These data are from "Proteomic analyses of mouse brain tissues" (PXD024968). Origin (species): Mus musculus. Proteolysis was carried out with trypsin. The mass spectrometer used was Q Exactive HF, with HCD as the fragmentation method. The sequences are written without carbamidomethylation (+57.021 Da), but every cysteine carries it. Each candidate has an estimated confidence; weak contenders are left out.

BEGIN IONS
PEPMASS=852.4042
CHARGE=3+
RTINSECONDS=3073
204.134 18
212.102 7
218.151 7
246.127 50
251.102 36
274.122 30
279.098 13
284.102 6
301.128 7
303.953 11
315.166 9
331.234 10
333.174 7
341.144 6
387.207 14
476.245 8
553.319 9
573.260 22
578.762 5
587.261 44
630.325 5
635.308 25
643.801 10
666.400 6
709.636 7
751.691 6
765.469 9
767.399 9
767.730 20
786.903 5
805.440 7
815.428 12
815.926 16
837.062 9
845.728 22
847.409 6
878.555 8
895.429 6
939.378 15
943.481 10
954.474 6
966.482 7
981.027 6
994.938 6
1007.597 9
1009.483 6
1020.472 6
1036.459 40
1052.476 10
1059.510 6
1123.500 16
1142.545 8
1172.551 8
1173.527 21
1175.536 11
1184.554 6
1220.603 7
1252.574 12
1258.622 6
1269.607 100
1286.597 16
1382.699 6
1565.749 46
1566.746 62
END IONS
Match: DYEDTKANVHIPNDMMNHVLAK (0.99)
PTMs: none; Theoretical neutral mass: 2554.1944 Da; Mass error: -1.4 ppm; Backbone bonds with an ion: 11 of 21; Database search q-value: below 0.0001; Protein match: Nebulin (Neb, A0A571BF58); Location: 5260-5281; Species: Mus musculus; Observed mass: 2554.191 Da
Identified fragments:
y2 +AK: 218.151
y3 +L: 331.234
y8: 943.481
y10 +ND: 1172.551
y11 +P: 1269.607
y11²⁺: 635.308
y12 +I: 1382.699
y17²⁺: 966.482
y21²⁺: 1220.603
b2 +DY: 279.098
b9: 1036.459
b10 +H: 1173.527
b10²⁺: 587.261
b11 +I: 1286.597
b11²⁺: 643.801
b17²⁺: 994.938
y11-NH3: 1252.574
a2: 251.102